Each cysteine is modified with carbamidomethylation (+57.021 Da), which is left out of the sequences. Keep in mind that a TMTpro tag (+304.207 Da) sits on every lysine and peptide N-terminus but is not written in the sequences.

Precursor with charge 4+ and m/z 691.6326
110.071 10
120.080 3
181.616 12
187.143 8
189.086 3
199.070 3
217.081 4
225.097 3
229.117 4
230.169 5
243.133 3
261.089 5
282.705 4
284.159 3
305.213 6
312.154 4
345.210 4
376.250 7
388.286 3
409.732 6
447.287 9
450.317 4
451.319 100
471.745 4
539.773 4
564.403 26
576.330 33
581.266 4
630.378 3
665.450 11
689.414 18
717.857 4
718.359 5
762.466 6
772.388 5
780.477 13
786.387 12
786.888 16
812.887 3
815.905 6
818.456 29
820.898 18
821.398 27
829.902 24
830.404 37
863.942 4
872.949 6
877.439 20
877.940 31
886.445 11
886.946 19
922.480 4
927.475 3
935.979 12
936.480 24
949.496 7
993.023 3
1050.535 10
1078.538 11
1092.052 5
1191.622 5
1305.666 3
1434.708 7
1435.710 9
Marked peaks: 451.32 y1 +K, 564.40 y2 +L, 282.71 y2++, 665.45 y3 +T, 780.48 y4 +D, 376.25 b1 +A, 447.29 b2 +A, 576.33 b3 +E, 689.41 b4 +L, 818.46 b5 +E, 949.50 b6 +M, 1078.54 b7 +E, 1191.62 b8 +L, 1305.67 b9 +N, 1434.71 b10 +E, 786.39 b11++ +H, 829.90 b12++ +S, 886.45 b13++ +L, 935.98 b14++ +V, 762.47 y4-H2O, 820.90 b12-H2O++, 877.44 b13-H2O++, 1092.05 b17-NH3++, 189.09 int. DT-CO, 199.07 int. DT-H2O, 217.08 int. DT, 225.10 int. HS, 229.12 int. ID, 243.13 int. EL, 261.09 int. EM, 110.07 immonium H, 305.21 tag ion, 786.89 b11++ 13C, 821.40 b12-H2O++ 13C, 830.40 b12++ 13C, 877.94 b13-H2O++ 13C, 886.95 b13++ 13C, 936.48 b14++ 13C, 1435.71 b10 13C
Assignment: AAELEMELNEHSLVIDTLK
ID confidence: 99%
Theoretical neutral mass: 2762.5021 Da | Bond coverage: 18 of 18 | From protein: Prefoldin subunit 2 (PFDN2, Q9UHV9) | Location: 44-62 | Taxon: Homo sapiens | Neutral mass: 2762.501 Da | Residues the ladder does not order: none

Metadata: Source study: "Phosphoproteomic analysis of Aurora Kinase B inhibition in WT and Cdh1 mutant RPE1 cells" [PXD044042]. Material from Homo sapiens was analysed. Experimental condition: strain: RPE1; material: cells; tmt mix: wild type and Cdh1 mutant, barasertib and untreated. The protease here was trypsin. Acquisition details: instrument Orbitrap Eclipse, fragmentation HCD.